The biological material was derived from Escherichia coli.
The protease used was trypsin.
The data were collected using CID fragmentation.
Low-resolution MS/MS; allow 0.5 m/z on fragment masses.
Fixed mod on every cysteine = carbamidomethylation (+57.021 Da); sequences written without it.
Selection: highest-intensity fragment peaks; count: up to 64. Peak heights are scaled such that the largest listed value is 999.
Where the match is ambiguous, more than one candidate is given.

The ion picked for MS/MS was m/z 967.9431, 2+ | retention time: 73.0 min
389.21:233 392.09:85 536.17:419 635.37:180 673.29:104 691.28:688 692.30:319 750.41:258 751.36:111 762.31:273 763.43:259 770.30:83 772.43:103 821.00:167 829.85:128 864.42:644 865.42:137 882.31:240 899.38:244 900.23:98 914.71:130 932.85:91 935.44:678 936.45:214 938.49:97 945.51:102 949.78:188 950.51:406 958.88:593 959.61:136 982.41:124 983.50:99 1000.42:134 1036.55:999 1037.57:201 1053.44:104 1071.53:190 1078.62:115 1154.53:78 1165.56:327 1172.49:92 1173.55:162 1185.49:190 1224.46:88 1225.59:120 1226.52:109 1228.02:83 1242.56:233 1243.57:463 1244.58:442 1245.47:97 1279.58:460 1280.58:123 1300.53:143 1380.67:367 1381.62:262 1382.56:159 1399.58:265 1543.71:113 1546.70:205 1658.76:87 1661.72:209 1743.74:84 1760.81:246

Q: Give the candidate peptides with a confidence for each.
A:
1. IYDYTNETANDVFDVR [firm, 99%]

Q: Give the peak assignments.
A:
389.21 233 y3
392.09 85 b3
536.17 419 y4
635.37 180 y5
673.29 104 unknown
691.28 688 y12(2+)
692.30 319 unknown
750.41 258 y6
751.36 111 y6 13C
762.31 273 unknown
763.43 259 unknown
770.30 83 b6
772.43 103 y13(2+)
821.00 167 y14-H2O(2+)
829.85 128 y14(2+)
864.42 644 y7
865.42 137 y7 13C
882.31 240 b7-NH3
899.38 244 b7
900.23 98 b7 13C
914.71 130 unknown
932.85 91 unknown
935.44 678 y8
936.45 214 y8 13C
938.49 97 unknown
945.51 102 unknown
949.78 188 unknown
950.51 406 unknown
958.88 593 parent-H2O(2+)
959.61 136 unknown
982.41 124 b8-H2O
983.50 99 b8-H2O 13C
1000.42 134 b8
1036.55 999 y9
1037.57 201 y9 13C
1053.44 104 b9-H2O
1071.53 190 b9
1078.62 115 unknown
1154.53 78 unknown
1165.56 327 y10
1172.49 92 unknown
1173.55 162 unknown
1185.49 190 b10
1224.46 88 unknown
1225.59 120 unknown
1226.52 109 unknown
1228.02 83 unknown
1242.56 233 unknown
1243.57 463 unknown
1244.58 442 unknown
1245.47 97 unknown
1279.58 460 y11
1280.58 123 y11 13C
1300.53 143 b11
1380.67 367 y12
1381.62 262 unknown
1382.56 159 unknown
1399.58 265 b12
1543.71 113 y13
1546.70 205 b13
1658.76 87 y14
1661.72 209 b14
1743.74 84 b15-NH3
1760.81 246 b15

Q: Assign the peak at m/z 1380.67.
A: At m/z 1380.67: y12, corresponding to the last 12 residues (TNETANDVFDVR), charge 1+.

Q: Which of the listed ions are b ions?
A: b3, b6, b7, b8, b9, b10, b11, b12, b13, b14 and b15.